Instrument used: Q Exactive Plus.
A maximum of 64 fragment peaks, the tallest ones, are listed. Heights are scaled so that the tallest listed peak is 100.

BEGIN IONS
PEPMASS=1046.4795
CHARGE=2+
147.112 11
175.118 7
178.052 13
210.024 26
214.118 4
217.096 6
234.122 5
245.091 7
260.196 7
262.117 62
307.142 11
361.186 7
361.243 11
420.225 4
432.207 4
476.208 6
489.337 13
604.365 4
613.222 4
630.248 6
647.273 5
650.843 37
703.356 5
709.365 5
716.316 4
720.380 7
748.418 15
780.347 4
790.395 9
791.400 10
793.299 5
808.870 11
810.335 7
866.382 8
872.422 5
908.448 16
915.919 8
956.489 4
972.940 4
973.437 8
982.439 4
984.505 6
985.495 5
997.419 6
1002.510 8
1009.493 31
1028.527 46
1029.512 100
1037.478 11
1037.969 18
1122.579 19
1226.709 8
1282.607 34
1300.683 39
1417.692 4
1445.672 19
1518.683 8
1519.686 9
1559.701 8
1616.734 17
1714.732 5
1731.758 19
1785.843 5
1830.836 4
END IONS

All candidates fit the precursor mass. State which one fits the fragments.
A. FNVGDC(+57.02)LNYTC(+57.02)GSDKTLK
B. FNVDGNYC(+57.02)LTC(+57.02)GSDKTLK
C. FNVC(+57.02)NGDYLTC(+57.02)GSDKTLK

B fits best. Matching b and y ions: 18 for A, 22 for B and 17 for C.

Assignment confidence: very high
Peak annotations: 147.112 y1; 214.118 NV internal; 234.122 a2; 245.091 b2-NH3; 260.196 y2; 262.117 b2; 361.186 b3; 361.243 y3; 432.207 SDKT internal; 476.208 b4; 489.337 y4; 604.365 y5; 630.248 b6-NH3; 647.273 b6; 748.418 y7; 808.870 y14++; 810.335 b7; 908.448 y8; 915.919 y16++; 972.940 y17++; 973.437 y17++ isotope; 1009.493 y9; 1037.969 p-NH3++; 1122.579 y10; 1282.607 y11; 1445.672 y12; 1559.701 y13; 1616.734 y14; 1830.836 y16